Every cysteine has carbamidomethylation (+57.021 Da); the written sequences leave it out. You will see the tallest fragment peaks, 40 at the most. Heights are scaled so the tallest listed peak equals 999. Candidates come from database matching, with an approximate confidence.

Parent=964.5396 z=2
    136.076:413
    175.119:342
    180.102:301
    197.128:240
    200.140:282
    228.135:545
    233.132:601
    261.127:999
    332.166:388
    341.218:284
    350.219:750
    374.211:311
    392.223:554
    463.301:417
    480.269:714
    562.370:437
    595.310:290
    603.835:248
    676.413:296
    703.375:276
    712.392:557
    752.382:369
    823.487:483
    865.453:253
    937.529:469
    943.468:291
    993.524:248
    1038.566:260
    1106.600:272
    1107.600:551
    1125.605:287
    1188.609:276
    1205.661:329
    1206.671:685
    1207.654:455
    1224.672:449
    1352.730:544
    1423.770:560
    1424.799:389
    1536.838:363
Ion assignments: y3 (392.22); b3 (350.22); b4 (463.30); b5 (562.37); b6 (676.41); b7 (823.49); b8 (937.53); b9 (1038.57); b10 (1125.61); b11 (1224.67); b12 (1352.73); b13 (1423.77); b13(2+) (712.39); b14 (1536.84); y3-H2O (374.21); b10-H2O (1107.60); b11-H2O (1206.67); b11-NH3 (1207.65); b11-H2O(2+) (603.84); b13-H2O(2+) (703.38); internal VQ-CO (200.14); internal VQ (228.14); internal LM(ox)-CO (233.13); internal LM(ox) (261.13); internal ALM(ox) (332.17)
Assignment: VLHIVNFNTSVQALM(ox)LL [99%]
Modifications: oxidation on M15; Chemical formula: C88H146N22O24S; Calculated mass: 1927.0601 Da; Error: +2.4 ppm; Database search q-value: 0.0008; Protein's organism: Homo sapiens; Observed mass: 1927.065 Da

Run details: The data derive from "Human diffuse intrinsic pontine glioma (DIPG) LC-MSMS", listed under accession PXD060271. Derived from Homo sapiens. Conditions of this sample: material: cells; extract: anti-Flag immunoprecipitation. Enzyme: trypsin. The fragmentation method was HCD, and the measurements were made on Q Exactive HF.